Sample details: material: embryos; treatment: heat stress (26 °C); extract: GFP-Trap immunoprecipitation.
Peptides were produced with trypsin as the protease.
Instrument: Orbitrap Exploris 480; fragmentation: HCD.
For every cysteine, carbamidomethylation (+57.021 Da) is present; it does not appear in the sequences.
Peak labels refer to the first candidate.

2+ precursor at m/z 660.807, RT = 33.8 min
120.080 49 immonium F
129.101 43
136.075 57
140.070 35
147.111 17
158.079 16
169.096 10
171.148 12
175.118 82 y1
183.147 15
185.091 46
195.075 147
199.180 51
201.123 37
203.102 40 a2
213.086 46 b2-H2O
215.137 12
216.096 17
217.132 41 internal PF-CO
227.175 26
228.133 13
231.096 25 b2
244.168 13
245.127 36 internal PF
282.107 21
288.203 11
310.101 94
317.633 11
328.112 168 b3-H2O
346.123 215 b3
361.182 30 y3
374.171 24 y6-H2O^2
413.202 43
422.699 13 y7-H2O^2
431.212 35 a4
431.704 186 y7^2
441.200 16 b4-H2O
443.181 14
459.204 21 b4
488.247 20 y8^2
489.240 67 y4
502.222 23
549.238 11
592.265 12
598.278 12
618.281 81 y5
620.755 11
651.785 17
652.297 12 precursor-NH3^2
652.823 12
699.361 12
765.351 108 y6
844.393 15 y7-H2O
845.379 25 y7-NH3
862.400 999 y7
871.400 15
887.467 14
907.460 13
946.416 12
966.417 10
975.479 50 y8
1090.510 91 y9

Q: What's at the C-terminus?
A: Arginine, written R.

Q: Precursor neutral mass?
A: First m/z − 1.00728, then × 2: 1319.599 Da.

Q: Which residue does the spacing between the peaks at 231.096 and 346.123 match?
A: The interval measures 115.027 and matches aspartate (D), residue mass 115.027.

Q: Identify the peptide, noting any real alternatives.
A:
1. ETDLPFEQGER - confident

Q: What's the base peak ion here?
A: m/z 862.400: y7, the last 7 residues (PFEQGER), charge 1+.

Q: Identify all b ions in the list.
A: b2, b3 and b4.